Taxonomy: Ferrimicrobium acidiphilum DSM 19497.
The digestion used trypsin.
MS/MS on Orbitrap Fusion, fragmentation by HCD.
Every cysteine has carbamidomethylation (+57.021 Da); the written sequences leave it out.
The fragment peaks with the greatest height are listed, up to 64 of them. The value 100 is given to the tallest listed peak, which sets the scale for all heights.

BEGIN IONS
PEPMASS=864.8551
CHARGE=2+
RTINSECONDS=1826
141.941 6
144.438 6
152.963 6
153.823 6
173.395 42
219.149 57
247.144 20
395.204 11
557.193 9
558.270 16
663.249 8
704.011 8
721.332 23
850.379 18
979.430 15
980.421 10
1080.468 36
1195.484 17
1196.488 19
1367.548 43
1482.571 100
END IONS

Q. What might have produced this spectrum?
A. FVDGDDTEEYYGYR
How sure: confident, 99%

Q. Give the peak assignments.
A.
* 395.204 = y3
* 558.270 = y4
* 721.332 = y5
* 850.379 = y6
* 979.430 = y7
* 1080.468 = y8
* 1195.484 = y9
* 1367.548 = y11
* 1482.571 = y12
* 247.144 = b2
* 219.149 = a2
* 1196.488 = y9 iso1

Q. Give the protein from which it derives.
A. ACR (FEAC_08000, A0A0D8FW91), residues 89 to 102.